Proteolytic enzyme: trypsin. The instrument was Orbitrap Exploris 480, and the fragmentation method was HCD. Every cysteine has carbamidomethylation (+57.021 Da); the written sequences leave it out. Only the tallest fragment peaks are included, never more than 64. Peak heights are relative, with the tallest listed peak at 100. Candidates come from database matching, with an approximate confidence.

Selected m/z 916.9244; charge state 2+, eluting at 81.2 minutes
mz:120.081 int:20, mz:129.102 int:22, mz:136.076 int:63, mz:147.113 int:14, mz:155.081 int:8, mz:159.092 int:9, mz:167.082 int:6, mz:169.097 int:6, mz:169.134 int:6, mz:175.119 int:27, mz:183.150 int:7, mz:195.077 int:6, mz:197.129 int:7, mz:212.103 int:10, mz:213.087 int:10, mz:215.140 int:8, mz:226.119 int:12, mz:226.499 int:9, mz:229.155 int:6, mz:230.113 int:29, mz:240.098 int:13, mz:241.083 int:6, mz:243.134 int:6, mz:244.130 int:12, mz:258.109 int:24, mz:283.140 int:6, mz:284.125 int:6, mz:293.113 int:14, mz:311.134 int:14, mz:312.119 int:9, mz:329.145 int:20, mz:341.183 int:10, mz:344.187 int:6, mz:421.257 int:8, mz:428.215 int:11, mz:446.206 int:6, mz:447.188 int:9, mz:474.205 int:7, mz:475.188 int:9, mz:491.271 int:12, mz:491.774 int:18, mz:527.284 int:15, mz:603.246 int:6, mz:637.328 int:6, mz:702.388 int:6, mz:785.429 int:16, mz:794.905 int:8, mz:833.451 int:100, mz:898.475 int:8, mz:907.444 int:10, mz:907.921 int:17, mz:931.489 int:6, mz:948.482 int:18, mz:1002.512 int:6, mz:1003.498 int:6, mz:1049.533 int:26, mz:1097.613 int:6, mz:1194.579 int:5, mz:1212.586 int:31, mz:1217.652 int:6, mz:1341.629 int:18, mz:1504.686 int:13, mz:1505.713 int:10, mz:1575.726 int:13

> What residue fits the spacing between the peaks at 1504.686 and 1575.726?
Gap: 71.040 | Match: alanine (A) | Residue mass: 71.037

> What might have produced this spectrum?
QEAYEYTDPVTDFVR
ID confidence: 99%

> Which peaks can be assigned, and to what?
120.08: immonium F, 136.08: immonium Y, 169.13: int(PV-CO), 175.12: y1, 197.13: int(PV), 213.09: int(DP), 230.11: a2, 240.10: b2-H2O, 241.08: b2-NH3, 258.11: b2, 293.11: int(YE), 311.13: b3-H2O, 312.12: b3-NH3, 329.15: b3, 421.26: y3, 474.21: b4-H2O, 475.19: b4-NH3, 603.25: b5-H2O, 637.33: y5, 833.45: y7, 907.92: precursor-H2O²⁺, 948.48: y8, 1049.53: y9, 1194.58: y10-H2O, 1212.59: y10, 1341.63: y11, 1504.69: y12, 1575.73: y13